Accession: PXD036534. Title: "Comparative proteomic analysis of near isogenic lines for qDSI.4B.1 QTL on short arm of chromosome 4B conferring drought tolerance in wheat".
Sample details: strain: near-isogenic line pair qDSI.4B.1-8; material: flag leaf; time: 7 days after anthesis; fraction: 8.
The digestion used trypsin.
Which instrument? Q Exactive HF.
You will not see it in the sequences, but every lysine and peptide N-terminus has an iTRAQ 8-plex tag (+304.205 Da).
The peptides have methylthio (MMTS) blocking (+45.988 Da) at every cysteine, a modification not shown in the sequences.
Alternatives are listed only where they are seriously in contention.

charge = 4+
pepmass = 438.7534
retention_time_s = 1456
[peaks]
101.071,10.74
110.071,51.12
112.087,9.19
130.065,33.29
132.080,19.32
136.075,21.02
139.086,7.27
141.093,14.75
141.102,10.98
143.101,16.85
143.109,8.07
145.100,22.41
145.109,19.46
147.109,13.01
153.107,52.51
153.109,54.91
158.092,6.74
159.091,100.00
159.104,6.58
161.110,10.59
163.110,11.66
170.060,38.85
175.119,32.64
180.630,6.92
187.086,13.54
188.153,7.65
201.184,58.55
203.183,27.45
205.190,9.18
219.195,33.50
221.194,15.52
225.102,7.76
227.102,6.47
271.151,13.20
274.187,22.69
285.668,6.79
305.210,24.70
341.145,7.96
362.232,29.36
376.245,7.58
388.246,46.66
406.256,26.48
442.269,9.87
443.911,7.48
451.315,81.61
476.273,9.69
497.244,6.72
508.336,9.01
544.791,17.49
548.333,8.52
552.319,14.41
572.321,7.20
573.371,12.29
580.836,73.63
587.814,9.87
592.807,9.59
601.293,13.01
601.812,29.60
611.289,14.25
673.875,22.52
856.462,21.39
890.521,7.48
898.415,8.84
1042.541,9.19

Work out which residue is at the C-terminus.
The residue is lysine (K).

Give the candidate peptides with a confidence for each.
#1 TWGGRPENVK (99%)

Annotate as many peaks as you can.
112.087 imm. R-NH3, 159.091 imm. W, 271.151 internal GGR, 305.210 cleaved tag, 341.145 internal PEN, 406.256 b_1+, 451.315 y_1+, 497.244 internal RPEN, 544.791 b_7++, 572.321 y_8-NH3++, 580.836 y_8++, 592.807 b_8-H2O++, 601.812 b_8++, 673.875 y_9++, 890.521 y_5+

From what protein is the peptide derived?
Fructose-bisphosphate aldolase (CFC21_064851, A0A2P1E8S4), residues 335 to 344 (shared; other genes: 1).

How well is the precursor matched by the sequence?
The calculated m/z equals 438.7558; accordingly, the error equals -5.4 ppm.

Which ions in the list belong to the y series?
y1, y5, y8 and y9.